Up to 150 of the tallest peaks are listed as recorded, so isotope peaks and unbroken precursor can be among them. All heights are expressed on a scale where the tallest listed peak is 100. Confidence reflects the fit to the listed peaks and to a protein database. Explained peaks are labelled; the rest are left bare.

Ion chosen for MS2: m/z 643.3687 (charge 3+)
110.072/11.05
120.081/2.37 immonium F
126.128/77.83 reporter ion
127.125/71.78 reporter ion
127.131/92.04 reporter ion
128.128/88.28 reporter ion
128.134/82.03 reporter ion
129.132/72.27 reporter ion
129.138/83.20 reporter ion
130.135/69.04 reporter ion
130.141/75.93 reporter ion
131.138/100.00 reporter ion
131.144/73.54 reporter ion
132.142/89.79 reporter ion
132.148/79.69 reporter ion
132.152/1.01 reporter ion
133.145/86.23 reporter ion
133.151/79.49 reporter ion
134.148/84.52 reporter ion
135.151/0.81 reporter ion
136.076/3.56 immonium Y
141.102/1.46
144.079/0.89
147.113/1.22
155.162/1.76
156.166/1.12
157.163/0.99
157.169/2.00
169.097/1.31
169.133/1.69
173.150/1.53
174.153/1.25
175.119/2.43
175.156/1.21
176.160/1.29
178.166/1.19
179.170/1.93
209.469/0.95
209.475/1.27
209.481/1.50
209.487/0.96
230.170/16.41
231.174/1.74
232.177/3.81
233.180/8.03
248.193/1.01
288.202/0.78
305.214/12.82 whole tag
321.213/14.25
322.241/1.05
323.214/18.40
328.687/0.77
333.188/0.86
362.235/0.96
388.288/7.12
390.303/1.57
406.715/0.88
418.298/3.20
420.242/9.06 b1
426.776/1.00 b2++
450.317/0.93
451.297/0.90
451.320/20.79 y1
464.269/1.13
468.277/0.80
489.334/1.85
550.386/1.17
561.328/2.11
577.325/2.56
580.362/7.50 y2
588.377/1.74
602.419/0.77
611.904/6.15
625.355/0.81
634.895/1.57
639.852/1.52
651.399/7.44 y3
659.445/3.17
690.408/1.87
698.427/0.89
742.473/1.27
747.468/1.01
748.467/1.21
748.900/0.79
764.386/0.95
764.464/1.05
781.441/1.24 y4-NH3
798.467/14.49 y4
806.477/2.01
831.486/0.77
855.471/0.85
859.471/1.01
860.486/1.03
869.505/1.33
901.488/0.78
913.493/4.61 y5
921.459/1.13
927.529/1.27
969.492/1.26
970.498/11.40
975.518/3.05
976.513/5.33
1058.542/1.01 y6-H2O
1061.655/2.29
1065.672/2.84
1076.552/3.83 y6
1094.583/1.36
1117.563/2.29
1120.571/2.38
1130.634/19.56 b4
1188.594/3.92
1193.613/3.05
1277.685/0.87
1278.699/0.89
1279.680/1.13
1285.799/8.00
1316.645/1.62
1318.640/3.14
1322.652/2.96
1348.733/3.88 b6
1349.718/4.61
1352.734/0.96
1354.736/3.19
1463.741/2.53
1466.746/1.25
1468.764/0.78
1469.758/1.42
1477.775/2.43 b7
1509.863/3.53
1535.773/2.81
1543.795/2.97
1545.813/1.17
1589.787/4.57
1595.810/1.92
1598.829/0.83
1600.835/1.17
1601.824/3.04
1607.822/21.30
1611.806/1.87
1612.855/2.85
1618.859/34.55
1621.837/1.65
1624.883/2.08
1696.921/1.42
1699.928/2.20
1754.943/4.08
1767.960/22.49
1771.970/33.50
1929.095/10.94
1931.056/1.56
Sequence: (tmtpro)-DK(tmtpro)YDFAEK(tmtpro)
Estimated confidence: 99%
Elemental formula: C70[13C]21H141N13[15N]6O25
Precursor mass error: -1.6 ppm
Cleavages seen: 7 of 7
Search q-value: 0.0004
Source protein: Large ribosomal subunit protein mL46 (MRPL46, A0A9F2QBS2)
Position in protein: 42-49
Order not shown by the fragments: none

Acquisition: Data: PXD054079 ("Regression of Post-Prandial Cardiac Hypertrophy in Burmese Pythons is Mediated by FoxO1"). The sample material stems from Python bivittatus. Conditions of this sample: material: heart ventricle tissue; mixed: pooled feeding timepoints (TMT multiplex). Peptides were produced with trypsin as the protease. Which instrument? Q Exactive HF-X. The software merged each recognised isotope cluster into one peak at charge 1.